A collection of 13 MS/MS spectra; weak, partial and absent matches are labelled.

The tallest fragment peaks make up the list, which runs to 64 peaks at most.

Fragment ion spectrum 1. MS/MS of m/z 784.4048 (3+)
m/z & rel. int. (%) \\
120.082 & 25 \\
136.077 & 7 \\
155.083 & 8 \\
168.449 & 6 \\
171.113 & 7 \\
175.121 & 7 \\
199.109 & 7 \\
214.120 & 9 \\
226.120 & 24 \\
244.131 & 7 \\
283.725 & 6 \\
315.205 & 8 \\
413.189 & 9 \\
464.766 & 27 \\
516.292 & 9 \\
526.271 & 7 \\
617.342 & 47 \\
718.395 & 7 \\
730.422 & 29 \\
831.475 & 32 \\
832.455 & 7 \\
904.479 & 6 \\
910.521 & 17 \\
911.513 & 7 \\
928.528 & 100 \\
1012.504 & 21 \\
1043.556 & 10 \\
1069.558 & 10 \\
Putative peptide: ATAVFINSFEDLDPTLTNNLR (probable, 90%)
Modifications: none | Chemical formula: C104H163N27O35 | Share of listed intensity explained: 76%
What each peak is:
928.528,y8
617.342,y5
831.475,y7
730.422,y6
464.766,y8++
120.082,imm. F
226.120,b3-H2O
910.521,y8-H2O
1043.556,y9
516.292,y4
155.083,b2-H2O
244.131,b3
175.121,y1
199.109,int PT
171.113,int AV

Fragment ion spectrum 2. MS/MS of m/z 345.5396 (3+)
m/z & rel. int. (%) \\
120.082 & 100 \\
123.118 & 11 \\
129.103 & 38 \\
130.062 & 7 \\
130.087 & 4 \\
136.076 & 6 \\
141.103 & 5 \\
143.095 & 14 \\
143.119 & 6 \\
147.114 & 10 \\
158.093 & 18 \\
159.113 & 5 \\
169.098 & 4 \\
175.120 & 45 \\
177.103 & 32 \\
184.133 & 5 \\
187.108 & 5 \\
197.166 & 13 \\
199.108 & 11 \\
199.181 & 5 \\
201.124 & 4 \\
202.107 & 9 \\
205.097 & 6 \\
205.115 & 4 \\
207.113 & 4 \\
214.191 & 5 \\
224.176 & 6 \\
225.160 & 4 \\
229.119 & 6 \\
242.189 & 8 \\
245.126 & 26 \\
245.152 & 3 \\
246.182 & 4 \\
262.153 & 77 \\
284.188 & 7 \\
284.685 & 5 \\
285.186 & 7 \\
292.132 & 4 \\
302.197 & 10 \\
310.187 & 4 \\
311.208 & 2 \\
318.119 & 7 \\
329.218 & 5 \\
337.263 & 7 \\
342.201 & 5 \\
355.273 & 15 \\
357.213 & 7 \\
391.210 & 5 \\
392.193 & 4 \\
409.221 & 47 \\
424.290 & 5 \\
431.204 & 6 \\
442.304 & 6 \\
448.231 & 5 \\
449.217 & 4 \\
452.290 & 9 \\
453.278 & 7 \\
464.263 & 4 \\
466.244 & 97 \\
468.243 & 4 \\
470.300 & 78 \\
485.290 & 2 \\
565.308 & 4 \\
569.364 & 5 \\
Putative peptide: KLIDVGFSR (confident, 99%)
Modifications: none | Chemical formula: C47H79N13O13 | Share of listed intensity explained: 73%
What each peak is:
120.082,imm. F
466.244,y4
470.300,b4
262.153,y2
409.221,y3
175.120,y1
177.103,int GF-CO
245.126,y2-NH3
158.093,y1-NH3
355.273,b3
452.290,b4-H2O
242.189,b2
453.278,b4-NH3
337.263,b3-H2O
285.186,b5++
224.176,b2-H2O
205.097,int GF
229.119,int ID
442.304,a4
569.364,b5
214.191,a2
391.210,y3-H2O
448.231,y4-H2O
449.217,y4-NH3
392.193,y3-NH3
201.124,int ID-CO
205.115,y3++
565.308,y5
225.160,b2-NH3
292.132,int GFS

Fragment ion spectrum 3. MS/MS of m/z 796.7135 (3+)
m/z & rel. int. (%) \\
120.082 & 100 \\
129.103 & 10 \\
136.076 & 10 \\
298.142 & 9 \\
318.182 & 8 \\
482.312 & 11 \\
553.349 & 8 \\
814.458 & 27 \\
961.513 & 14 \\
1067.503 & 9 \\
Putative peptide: LMADADSGEFWGFFGGFAPLPR (possible, 60%)
What each peak is:
120.082,imm. F
814.458,y8
961.513,y9
482.312,y4
553.349,y5

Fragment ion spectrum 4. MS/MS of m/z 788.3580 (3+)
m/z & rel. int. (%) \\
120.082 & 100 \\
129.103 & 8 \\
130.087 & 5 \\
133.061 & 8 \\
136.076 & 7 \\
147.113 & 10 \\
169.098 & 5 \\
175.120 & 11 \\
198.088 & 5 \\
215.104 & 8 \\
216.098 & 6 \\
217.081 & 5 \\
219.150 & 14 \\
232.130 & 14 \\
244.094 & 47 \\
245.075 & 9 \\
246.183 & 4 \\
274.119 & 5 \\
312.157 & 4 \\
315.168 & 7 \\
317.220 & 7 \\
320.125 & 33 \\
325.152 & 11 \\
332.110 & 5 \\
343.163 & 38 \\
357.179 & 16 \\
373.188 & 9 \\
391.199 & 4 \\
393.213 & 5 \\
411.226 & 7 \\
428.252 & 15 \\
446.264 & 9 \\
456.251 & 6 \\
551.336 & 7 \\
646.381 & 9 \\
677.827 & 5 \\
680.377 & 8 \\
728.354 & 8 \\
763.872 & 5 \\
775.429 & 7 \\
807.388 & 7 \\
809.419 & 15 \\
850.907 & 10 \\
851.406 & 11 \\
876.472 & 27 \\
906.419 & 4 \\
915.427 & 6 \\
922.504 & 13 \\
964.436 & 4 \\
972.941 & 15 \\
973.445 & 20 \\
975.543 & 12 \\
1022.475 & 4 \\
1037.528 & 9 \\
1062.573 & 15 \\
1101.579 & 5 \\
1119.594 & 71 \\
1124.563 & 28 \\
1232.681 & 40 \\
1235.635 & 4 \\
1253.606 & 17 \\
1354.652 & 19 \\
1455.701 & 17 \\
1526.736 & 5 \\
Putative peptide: GDFVDESSATTESDIEETFKR (confident, 99%)
Modifications: none | Chemical formula: C99H151N25O42 | Share of listed intensity explained: 46%
What each peak is:
120.082,imm. F
320.125,b3
1124.563,y9
973.445,y17++ isotope
1354.652,y11
1253.606,y10
1455.701,y12
972.941,y17++
809.419,y6
922.504,y7
851.406,y15++ isotope
175.120,y1
850.907,y15++
1037.528,y8
728.354,y12++
215.104,int VD
680.377,y5
807.388,y14++
551.336,y4
915.427,y16++
763.872,y13++
1526.736,y13
677.827,y11++
332.110,int DES
217.081,int ES
1022.475,y18++
906.419,y16-H2O++
964.436,y17-NH3++

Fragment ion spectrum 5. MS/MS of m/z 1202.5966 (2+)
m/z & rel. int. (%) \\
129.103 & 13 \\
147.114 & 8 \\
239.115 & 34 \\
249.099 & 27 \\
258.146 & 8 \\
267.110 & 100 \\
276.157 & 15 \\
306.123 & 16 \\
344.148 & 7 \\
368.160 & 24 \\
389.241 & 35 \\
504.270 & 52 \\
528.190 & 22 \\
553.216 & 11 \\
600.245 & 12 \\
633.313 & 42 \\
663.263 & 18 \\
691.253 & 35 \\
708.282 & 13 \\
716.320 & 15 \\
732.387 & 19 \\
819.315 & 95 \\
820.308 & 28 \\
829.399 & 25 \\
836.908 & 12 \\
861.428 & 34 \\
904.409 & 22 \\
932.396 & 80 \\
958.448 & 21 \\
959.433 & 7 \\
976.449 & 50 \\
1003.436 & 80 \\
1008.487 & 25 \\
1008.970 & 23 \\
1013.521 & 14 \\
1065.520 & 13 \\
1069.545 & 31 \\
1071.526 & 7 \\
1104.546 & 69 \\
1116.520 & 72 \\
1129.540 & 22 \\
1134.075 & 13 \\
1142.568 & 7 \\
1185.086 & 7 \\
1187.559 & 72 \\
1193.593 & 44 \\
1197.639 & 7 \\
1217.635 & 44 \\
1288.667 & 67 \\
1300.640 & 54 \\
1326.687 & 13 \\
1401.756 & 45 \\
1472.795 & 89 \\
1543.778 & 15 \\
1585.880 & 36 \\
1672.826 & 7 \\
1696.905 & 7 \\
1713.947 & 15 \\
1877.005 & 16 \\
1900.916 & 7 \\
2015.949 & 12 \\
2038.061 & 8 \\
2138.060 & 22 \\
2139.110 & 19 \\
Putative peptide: HETC[+57.0215]YQIALAIKDEVEDLEK (confident, 99%)
Modifications: carbamidomethylation on C4 | Chemical formula: C104H166N26O37S | Share of listed intensity explained: 87%
What each peak is:
267.110,b2
819.315,b6
1472.795,y13
932.396,b7
1003.436,b8
1116.520,b9
1187.559,b10
1104.546,y9
1288.667,y11
1300.640,b11
504.270,y4
976.449,y8
1401.756,y12
1217.635,y10
1193.593,parent-H2O++
633.313,y5
1585.880,y14
691.253,b5
389.241,y3
861.428,y7
239.115,a2
1069.545,y18++
249.099,b2-H2O
1008.487,b17++
368.160,b3
1129.540,b19++
528.190,b4
2138.060,y18
904.409,a7
958.448,y8-H2O
732.387,y6
663.263,a5
1877.005,y16
1543.778,b13
276.157,y2
1713.947,y15
129.103,y1-H2O
1134.075,y19++
2015.949,b17
836.908,b14++
258.146,y2-H2O
147.114,y1
1672.826,b14
344.148,int DEV
1696.905,y15-NH3
1900.916,b16
959.433,y8-NH3

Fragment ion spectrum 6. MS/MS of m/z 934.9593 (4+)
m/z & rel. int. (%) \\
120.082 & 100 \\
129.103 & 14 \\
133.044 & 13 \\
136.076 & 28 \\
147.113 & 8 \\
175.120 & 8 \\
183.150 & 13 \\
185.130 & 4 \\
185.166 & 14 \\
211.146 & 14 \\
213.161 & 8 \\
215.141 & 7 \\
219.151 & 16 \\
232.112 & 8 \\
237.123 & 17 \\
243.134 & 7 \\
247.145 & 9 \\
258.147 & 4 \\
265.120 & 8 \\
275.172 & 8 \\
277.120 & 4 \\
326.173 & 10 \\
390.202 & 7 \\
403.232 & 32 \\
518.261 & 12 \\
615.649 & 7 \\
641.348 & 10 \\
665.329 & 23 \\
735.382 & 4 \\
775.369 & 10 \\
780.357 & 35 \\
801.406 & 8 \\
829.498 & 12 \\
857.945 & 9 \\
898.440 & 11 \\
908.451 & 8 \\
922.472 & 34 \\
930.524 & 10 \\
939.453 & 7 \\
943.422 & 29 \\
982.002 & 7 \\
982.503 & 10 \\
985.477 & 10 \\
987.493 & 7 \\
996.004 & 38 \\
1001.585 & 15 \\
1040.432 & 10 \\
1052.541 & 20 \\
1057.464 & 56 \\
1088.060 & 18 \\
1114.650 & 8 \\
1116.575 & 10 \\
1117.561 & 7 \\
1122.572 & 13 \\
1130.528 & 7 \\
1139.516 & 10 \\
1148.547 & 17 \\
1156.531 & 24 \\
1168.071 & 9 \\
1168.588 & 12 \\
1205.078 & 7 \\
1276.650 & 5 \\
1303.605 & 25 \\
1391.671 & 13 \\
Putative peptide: VIQQEHYSYKDPIIEFLAC[+57.0215]VFVNYDFDGAQK (confident, 99%)
Modifications: carbamidomethylation on C19 | Chemical formula: C173H250N40O51S | Share of listed intensity explained: 80%
What each peak is:
120.082,imm. F
1057.464,y9
996.004,b16++
780.357,y7
922.472,b15++
403.232,y4
943.422,y8
136.076,imm. Y
1303.605,y11
1156.531,y10
665.329,y6
1052.541,b17++
1088.060,b18++
1148.547,b9
219.151,int VF-CO
185.166,a2
211.146,int PI
129.103,y1-H2O
133.044,imm. C(cam)
1391.671,b11
183.150,int PI-CO
518.261,y5
898.440,b7
1139.516,y10-NH3
1040.432,y9-NH3
326.173,int DPI
985.477,b8
857.945,b14++
1168.071,b19++
247.145,int VF
275.172,y2
147.113,y1
801.406,b13++
213.161,b2
1130.528,b9-H2O
390.202,int IEF
243.134,int IE
215.141,int IE-CO
987.493,b16-NH3++
1276.650,b10
735.382,b6
277.120,int EF
258.147,y2-NH3
185.130,int LA

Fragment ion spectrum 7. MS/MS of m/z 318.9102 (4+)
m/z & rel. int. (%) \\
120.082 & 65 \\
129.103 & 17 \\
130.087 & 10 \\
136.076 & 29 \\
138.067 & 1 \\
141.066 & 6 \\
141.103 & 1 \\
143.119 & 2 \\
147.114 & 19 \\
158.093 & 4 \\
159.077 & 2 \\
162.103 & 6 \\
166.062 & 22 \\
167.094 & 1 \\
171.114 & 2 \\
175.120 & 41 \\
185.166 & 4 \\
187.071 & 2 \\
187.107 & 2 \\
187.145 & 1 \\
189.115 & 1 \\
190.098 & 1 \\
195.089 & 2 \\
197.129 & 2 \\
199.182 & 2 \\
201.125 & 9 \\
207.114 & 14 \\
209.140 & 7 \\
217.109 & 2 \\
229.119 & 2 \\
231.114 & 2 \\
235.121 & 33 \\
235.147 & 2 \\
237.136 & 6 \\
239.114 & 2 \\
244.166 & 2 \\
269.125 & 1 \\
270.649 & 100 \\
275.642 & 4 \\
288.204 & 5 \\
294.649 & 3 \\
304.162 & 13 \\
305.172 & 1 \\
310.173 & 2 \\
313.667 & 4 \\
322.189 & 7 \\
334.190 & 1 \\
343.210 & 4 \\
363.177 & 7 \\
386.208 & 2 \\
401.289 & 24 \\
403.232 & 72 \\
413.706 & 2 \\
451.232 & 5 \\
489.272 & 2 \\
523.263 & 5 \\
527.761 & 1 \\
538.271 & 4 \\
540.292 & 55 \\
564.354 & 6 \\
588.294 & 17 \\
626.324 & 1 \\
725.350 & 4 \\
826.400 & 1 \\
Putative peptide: FADITHHEFR (confident, 99%)
Modifications: none | Chemical formula: C58H81N17O16 | Share of listed intensity explained: 23%
What each peak is:
120.082,imm. F
175.120,y1
588.294,y4
363.177,y5++
322.189,y2
451.232,y3
158.093,y1-NH3
725.350,y5
294.649,y4++
413.706,y6++
826.400,y6
527.761,y8++

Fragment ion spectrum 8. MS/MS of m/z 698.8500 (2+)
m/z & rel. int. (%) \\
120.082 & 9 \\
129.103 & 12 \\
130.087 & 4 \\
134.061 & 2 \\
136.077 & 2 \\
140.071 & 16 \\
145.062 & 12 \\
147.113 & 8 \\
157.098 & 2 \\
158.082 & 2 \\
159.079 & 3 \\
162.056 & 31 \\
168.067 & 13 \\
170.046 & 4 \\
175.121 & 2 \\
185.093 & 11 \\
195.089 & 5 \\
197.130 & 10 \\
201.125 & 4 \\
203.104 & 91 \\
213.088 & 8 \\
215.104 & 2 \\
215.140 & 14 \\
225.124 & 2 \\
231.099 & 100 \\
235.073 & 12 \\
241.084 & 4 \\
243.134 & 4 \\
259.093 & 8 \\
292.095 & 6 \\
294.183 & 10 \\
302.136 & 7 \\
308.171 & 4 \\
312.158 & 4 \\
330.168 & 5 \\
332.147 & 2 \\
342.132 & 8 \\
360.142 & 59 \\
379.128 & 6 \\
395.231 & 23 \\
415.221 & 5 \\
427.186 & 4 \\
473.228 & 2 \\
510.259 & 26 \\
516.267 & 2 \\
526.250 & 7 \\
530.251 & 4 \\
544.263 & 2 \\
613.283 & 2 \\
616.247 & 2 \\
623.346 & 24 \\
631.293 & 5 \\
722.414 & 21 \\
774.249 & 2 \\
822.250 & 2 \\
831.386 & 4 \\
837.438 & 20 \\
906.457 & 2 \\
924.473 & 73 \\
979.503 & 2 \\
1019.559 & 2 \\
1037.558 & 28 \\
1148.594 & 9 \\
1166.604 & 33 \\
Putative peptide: TEEISDVLDTFK (confident, 99%)
Modifications: none | Chemical formula: C61H97N13O24 | Share of listed intensity explained: 78%
What each peak is:
231.099,b2
203.104,a2
924.473,y8
360.142,b3
1166.604,y10
1037.558,y9
510.259,y4
623.346,y5
395.231,y3
722.414,y6
837.438,y7
215.140,int EI-CO
129.103,y1-H2O
294.183,y2
1148.594,y10-H2O
120.082,imm. F
259.093,int EE
213.088,b2-H2O
342.132,b3-H2O
147.113,y1
302.136,int SDV
415.221,int ISDV
330.168,int EIS
312.158,int EIS-H2O
130.087,y1-NH3
241.084,int EE-H2O
243.134,int EI
201.125,int IS
906.457,y8-H2O
473.228,b4
225.124,int EI-H2O
332.147,a3
215.104,int DV

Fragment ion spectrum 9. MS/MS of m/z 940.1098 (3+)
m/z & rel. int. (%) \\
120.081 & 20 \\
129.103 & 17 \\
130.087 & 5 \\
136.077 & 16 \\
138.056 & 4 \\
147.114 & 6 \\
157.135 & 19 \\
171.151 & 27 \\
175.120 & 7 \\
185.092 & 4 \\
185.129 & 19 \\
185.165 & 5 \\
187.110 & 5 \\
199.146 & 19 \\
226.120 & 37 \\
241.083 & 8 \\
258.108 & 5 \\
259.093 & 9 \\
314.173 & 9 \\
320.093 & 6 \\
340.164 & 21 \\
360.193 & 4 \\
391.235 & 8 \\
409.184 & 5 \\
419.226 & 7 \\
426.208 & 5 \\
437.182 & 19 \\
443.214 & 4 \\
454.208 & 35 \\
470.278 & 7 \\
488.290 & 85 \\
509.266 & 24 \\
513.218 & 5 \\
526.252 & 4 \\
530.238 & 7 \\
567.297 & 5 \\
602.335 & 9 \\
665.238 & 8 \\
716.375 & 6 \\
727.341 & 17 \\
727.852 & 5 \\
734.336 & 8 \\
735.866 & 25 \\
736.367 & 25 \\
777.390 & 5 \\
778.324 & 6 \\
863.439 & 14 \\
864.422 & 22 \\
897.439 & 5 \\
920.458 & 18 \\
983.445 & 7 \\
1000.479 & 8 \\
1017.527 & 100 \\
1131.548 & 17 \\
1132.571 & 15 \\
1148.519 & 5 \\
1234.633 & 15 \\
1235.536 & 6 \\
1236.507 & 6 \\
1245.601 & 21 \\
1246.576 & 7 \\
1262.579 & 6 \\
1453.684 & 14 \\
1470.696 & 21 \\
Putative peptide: ALEEQYGGEEELPQNNPGFNNPPFK (confident, 99%)
Modifications: none | Chemical formula: C125H180N32O43 | Share of listed intensity explained: 73%
What each peak is:
1017.527,y9
488.290,y4
226.120,int PQ
454.208,int PQNN
736.367,y13++ isotope
735.866,y13++
509.266,y9++
1470.696,y13
1245.601,y11
340.164,int PQN
120.081,imm. F
185.129,b2
157.135,a2
920.458,y8
129.103,y1-H2O
1131.548,y10
727.341,y13-NH3++
136.077,imm. Y
863.439,y7
1453.684,y13-NH3
259.093,int EE
314.173,b3
602.335,y5
391.235,y3
1000.479,y9-NH3
734.336,b6
241.083,int EE-H2O
470.278,y4-H2O
530.238,int PGFNN
147.114,y1
716.375,y6
258.108,int EQ
130.087,y1-NH3
443.214,b4

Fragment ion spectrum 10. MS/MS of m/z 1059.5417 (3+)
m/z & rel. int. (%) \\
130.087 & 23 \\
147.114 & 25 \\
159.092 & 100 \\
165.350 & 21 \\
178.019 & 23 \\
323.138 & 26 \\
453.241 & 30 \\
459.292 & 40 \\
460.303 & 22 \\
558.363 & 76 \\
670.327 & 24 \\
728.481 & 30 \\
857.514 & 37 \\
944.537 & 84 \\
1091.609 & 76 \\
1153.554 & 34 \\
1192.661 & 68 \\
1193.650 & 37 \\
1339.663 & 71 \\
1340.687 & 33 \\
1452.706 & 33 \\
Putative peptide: NGPALQSIEDQWLGSAGLM[+15.9949]TFSEAVVQAIK (probable, 90%)
Modifications: oxidation on M19 | Chemical formula: C140H222N36O46S | Share of listed intensity explained: 75%
What each peak is:
159.092,imm. W
944.537,y9
1091.609,y10
558.363,y5
1192.661,y11
459.292,y4
857.514,y8
1153.554,b11
1452.706,b13
728.481,y7
453.241,b5
323.138,b4-NH3
147.114,y1
130.087,y1-NH3

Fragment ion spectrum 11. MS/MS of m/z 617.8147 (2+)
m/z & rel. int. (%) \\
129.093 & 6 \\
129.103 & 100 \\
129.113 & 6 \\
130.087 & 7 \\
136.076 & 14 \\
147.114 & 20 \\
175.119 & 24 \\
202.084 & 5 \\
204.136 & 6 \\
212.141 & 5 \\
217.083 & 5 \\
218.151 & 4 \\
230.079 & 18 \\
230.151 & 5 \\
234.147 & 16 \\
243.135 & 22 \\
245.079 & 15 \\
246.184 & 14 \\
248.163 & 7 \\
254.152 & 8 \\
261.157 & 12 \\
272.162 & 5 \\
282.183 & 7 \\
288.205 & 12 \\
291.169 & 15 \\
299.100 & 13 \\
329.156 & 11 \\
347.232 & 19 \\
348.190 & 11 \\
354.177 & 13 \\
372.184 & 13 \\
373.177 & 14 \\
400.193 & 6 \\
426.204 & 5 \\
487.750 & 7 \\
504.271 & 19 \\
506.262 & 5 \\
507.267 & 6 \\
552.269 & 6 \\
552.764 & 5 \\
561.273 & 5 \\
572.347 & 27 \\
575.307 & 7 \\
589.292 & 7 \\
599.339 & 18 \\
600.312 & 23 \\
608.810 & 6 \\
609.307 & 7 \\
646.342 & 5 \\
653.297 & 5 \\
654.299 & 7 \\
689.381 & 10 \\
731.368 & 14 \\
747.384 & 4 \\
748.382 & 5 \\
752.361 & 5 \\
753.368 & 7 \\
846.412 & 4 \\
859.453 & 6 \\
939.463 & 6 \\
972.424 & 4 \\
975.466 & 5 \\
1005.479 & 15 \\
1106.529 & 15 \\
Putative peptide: KTEETAAKDEL (confident, 99%)
Modifications: none | Chemical formula: C51H87N13O22 | Share of listed intensity explained: 23%
What each peak is:
243.135,y2-H2O
504.271,y4
1106.529,y10
1005.479,y9
373.177,int KDE
731.368,b7
589.292,b5
487.750,b9++
609.307,parent-NH3++
575.307,y5
608.810,parent-H2O++
552.269,b10++
859.453,b8
212.141,b2-H2O
230.151,b2
646.342,y6
747.384,y7

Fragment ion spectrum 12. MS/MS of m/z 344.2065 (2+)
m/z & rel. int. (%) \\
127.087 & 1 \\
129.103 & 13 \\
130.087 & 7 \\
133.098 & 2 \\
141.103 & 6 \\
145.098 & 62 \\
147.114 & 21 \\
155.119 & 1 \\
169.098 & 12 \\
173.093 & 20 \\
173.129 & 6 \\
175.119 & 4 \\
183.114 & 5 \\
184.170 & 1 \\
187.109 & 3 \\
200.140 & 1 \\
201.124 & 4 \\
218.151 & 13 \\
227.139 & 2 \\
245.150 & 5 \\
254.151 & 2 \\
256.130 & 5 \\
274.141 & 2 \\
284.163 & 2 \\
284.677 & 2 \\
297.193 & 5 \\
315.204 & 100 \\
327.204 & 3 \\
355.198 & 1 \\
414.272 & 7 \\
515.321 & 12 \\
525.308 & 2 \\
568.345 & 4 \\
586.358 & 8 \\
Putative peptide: TATVPAK (confident, 99%)
Modifications: none | Chemical formula: C30H54N8O10 | Share of listed intensity explained: 89%
What each peak is:
315.204,y3
145.098,a2
147.114,y1
173.093,b2
129.103,y1-H2O
218.151,y2
169.098,int PA
515.321,y5
586.358,y6
130.087,y1-NH3
414.272,y4
141.103,int PA-CO
256.130,b3-H2O
297.193,y3-H2O
201.124,y2-NH3
568.345,y6-H2O
274.141,b3
284.677,y6-H2O++
355.198,b4-H2O
200.140,y2-H2O

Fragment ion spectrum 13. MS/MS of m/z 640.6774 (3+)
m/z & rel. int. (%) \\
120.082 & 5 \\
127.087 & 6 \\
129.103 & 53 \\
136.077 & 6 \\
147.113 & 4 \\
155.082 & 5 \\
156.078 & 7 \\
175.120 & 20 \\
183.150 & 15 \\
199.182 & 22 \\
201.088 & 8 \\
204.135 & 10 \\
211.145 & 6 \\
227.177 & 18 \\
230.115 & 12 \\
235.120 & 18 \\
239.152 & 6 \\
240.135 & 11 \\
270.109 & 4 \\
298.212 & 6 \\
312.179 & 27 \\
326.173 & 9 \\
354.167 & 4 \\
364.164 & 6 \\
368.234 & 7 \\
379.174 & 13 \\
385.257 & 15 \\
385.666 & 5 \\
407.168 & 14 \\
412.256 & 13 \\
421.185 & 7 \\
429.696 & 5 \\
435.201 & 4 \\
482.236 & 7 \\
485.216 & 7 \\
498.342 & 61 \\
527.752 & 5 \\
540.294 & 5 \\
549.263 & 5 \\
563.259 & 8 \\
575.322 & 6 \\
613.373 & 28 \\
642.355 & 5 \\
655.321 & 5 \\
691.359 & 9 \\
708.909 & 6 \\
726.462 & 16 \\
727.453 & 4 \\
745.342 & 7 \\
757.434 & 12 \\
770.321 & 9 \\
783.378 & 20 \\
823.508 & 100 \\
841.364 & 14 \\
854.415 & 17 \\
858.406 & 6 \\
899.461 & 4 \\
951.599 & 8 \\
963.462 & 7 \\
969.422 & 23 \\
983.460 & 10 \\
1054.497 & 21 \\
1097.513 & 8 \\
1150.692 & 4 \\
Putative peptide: GPDHPHEAQKPLDLPIR (confident, 99%)
Modifications: none | Chemical formula: C85H134N26O25 | Share of listed intensity explained: 60%
What each peak is:
823.508,y7
498.342,y4
613.373,y5
969.422,b9
175.120,y1
235.120,int HP
726.462,y6
385.257,y3
183.150,int PL-CO
841.364,b8
407.168,b4
412.256,y7++
379.174,a4
757.434,y13++
326.173,int PLD
770.321,b7
691.359,int PHEAQK
563.259,int PHEAQ
951.599,y8
201.088,int EA
1097.513,b10
421.185,b8++
485.216,b9++
368.234,y3-NH3
364.164,int PHE
127.087,a2
211.145,int PL
708.909,y12++
385.666,b7++
155.082,b2
549.263,b10++
435.201,int PHEA
1150.692,y10
270.109,b3

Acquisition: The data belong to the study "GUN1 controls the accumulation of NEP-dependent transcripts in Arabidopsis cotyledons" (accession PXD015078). The biological material was derived from Arabidopsis thaliana. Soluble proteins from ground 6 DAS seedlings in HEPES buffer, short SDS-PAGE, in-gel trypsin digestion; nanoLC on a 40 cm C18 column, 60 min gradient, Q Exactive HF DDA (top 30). Proteins were digested with trypsin.